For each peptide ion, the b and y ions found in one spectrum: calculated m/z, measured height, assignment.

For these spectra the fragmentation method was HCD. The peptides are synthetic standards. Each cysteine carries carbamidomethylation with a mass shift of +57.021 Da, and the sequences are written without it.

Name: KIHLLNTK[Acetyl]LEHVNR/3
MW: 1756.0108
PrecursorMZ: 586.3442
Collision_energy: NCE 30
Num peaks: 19
175.119 281 y1
242.186 62 b2
263.148 250 y4^2
289.162 109 y2
379.245 140 b3
388.230 250 y3
495.808 94 b8^2
519.788 109 y8^2
525.289 500 y4
576.810 421 y9^2
633.352 687 y10^2
654.332 733 y5
689.894 671 y11^2
758.423 999 y12^2
767.416 702 y6
814.965 140 y13^2
937.521 109 y7
1038.569 109 y8
1152.612 125 y9

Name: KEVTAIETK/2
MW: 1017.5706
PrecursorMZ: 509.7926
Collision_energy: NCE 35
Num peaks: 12
147.113 125 y1
248.160 125 y2
258.145 312 b2
357.213 437 b3
458.261 187 b4
490.287 187 y4
529.298 375 b5
561.324 312 y5
662.372 687 y6
761.440 999 y7
872.472 250 b8
890.483 749 y8

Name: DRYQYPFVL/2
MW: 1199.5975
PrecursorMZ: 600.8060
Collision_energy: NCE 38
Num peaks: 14
132.102 156 y1
231.170 156 y2
272.135 72 b2
282.132 72 b4^2
363.664 36 b5^2
412.190 24 b6^2
435.199 72 b3
475.292 12 y4
535.259 96 b8^2
563.257 554 b4
726.321 999 b5
823.373 60 b6
970.442 578 b7
1069.510 36 b8

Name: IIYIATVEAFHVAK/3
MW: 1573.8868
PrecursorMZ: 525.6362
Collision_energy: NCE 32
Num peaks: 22
147.113 80 y1
218.150 110 y2
227.175 569 b2
301.176 10 y5^2
317.218 110 y3
336.695 20 y6^2
390.239 200 b3
450.751 130 y8^2
454.277 220 y4
501.274 140 y9^2
503.323 10 b4
536.793 280 y10^2
593.335 100 y11^2
601.346 190 y5
672.383 360 y6
674.867 120 y12^2
731.409 20 y13^2
801.425 729 y7
900.494 390 y8
1001.541 509 y9
1072.579 999 y10
1185.663 100 y11

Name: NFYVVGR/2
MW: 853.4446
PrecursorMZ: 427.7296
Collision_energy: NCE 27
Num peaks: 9
175.119 40 y1
232.140 80 y2
262.119 130 b2
331.209 250 y3
370.708 20 y6^2
425.182 100 b3
430.277 480 y4
593.341 999 y5
740.409 50 y6

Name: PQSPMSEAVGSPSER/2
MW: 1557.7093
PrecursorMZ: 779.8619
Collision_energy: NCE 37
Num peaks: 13
175.119 310 y1
226.119 879 b2
313.151 440 b3
488.246 170 y4
575.278 40 y5
632.300 460 y6
731.368 250 y7
802.405 410 y8
931.448 260 y9
1018.480 420 y10
1149.521 200 y11
1246.573 999 y12
1333.605 719 y13

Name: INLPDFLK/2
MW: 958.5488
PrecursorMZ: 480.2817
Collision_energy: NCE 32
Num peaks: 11
147.113 80 y1
228.134 809 b2
260.197 80 y2
310.176 50 y5^2
341.218 40 b3
407.265 210 y3
522.292 100 y4
619.345 999 y5
700.366 30 b6
732.429 400 y6
846.472 390 y7

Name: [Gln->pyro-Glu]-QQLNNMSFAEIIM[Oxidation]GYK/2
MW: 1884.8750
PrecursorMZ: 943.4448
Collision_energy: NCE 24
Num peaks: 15
147.113 170 y1
353.182 200 b3
367.198 190 y3
514.233 400 y4
581.268 819 b5
627.317 390 y5
712.308 999 b6
740.401 280 y6
767.357 200 y13^2
869.444 260 y7
940.481 519 y8
1087.549 559 y9
1174.581 909 y10
1305.622 310 y11
1419.665 150 y12